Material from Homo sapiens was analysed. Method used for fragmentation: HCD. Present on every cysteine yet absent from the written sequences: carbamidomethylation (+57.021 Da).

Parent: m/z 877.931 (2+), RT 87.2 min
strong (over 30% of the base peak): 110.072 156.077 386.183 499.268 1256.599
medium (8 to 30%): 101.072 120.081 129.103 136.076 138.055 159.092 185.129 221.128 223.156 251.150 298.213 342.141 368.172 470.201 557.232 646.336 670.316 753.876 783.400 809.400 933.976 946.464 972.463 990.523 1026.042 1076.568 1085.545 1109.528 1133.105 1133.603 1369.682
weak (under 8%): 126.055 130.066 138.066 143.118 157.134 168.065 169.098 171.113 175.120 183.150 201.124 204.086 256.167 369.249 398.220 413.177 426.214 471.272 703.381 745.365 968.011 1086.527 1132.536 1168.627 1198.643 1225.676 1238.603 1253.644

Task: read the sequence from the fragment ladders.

At charge 2+, a precursor m/z of 877.931 gives a neutral mass of 1753.847 Da.

The y series goes from the C-terminus, and its starting value is water plus a proton (19.018):
y1 156.077: +137.059 = H
y 342.141: +186.064 = a gap that could be W, or A + D, or E + G
y 413.177: +71.036 = A
y 470.201: +57.024 = G
y 557.232: +87.031 = S
y 670.316: +113.084 = L/I
y 783.400: +113.084 = L/I
y 946.464: +163.064 = Y
y 1109.528: +163.064 = Y
y 1256.599: +147.071 = F
y 1369.682: +113.083 = L/I
From the last y ion to the intact peptide (MH+): 385.17 = a stretch that the mass alone does not identify

b-ion ladder, read starting at the N-terminus, from a single proton (1.007):
b 386.183: +385.176 = a stretch that the mass alone does not identify
b 499.268: +113.085 = L/I
b 646.336: +147.068 = F
b 809.400: +163.064 = Y
b 972.463: +163.063 = Y
b 1085.545: +113.082 = L/I
b 1198.643: +113.098 = L/I

Putting the steps together: [385.176 Da]LFYYLLSGA[186.064 Da]H. This is not a full sequence. I and L are not distinguished.

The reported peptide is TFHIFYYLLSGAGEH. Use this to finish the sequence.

385.176: TFH, 385.175 by calculation
186.064: GE, 186.064 by calculation
Calculated mass 1753.846 Da; observed 1753.847 Da.

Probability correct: 0.99
Fragment assignments: 156.077 = y1, 342.141 = y3, 413.177 = y4, 470.201 = y5, 557.232 = y6, 670.316 = y7, 783.400 = y8, 946.464 = y9, 1109.528 = y10, 1256.599 = y11, 1369.682 = y12, 753.876 = y13++, 386.183 = b3, 499.268 = b4, 646.336 = b5, 809.400 = b6, 972.463 = b7, 1085.545 = b8, 1198.643 = b9, 138.066 = y1-H2O, 368.172 = b3-H2O, 221.128 = a2, 471.272 = a4, 201.124 = internal-LS, 223.156 = internal-HI-CO, 251.150 = internal-HI, 398.220 = internal-FHI, 110.072 = immonium H, 120.081 = immonium F, 136.076 = immonium Y